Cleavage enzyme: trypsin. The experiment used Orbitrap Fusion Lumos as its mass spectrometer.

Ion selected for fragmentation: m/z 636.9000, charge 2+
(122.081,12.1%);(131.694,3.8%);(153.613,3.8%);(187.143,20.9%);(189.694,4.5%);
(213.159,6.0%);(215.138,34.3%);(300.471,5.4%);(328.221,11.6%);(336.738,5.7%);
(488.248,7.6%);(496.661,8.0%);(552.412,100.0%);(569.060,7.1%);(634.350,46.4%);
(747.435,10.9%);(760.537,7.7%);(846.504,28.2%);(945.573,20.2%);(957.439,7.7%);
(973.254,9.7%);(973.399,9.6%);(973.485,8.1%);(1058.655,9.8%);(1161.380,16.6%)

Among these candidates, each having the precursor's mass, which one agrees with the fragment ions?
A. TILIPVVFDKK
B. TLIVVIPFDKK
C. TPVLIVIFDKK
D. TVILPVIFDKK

TLIVVIPFDKK, listed as B.

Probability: 99%
Identified fragments: 634.350 is y_5 | 215.138 is b_2 | 846.504 is y_7 | 187.143 is a_2 | 945.573 is y_8 | 328.221 is b_3 | 747.435 is y_6 | 1058.655 is y_9 | 488.248 is int(PFDK) | 213.159 is int(IV)